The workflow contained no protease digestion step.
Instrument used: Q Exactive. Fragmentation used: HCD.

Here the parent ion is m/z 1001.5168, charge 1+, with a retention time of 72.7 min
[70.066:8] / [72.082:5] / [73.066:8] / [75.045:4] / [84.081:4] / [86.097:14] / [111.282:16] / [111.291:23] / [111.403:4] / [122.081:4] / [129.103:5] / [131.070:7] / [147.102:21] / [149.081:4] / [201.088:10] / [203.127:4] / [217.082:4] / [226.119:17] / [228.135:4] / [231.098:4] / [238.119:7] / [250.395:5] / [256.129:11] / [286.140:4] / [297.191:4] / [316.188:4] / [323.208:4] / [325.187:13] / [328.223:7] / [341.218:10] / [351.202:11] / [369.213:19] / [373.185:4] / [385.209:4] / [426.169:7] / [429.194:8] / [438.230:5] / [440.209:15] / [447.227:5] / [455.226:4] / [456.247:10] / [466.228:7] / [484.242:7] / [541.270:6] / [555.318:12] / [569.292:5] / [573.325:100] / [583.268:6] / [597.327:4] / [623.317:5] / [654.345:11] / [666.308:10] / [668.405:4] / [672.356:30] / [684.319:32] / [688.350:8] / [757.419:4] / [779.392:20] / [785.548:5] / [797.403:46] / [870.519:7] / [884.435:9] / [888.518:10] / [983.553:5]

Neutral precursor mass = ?
Result 1000.510 Da; calc: (m/z − 1.00728) × 1.

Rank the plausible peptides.
AELDPGTISV
Confidence: 99%

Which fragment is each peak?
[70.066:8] P immonium / [72.082:5] V immonium / [73.066:8] ? / [75.045:4] ? / [84.081:4] ? / [86.097:14] L/I immonium / [111.282:16] ? / [111.291:23] ? / [111.403:4] ? / [122.081:4] ? / [129.103:5] ? / [131.070:7] ? / [147.102:21] ? / [149.081:4] ? / [201.088:10] b2 / [203.127:4] ? / [217.082:4] ? / [226.119:17] ? / [228.135:4] ? / [231.098:4] ? / [238.119:7] PGT-H2O internal / [250.395:5] ? / [256.129:11] PGT internal / [286.140:4] ? / [297.191:4] ? / [316.188:4] ? / [323.208:4] ? / [325.187:13] ? / [328.223:7] ? / [341.218:10] ? / [351.202:11] ? / [369.213:19] PGTI internal / [373.185:4] ? / [385.209:4] ? / [426.169:7] ? / [429.194:8] b4 / [438.230:5] ? / [440.209:15] ? / [447.227:5] ? / [455.226:4] ? / [456.247:10] PGTIS internal / [466.228:7] ? / [484.242:7] ? / [541.270:6] ? / [555.318:12] y6-H2O / [569.292:5] ? / [573.325:100] y6 / [583.268:6] b6 / [597.327:4] ? / [623.317:5] ? / [654.345:11] ? / [666.308:10] b7-H2O / [668.405:4] ? / [672.356:30] ? / [684.319:32] b7 / [688.350:8] y7 / [757.419:4] ? / [779.392:20] b8-H2O / [785.548:5] ? / [797.403:46] b8 / [870.519:7] ? / [884.435:9] b9 / [888.518:10] ? / [983.553:5] ?

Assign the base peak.
The signal at m/z 573.325 corresponds to y6, namely the last 6 residues (PGTISV), charge 1+.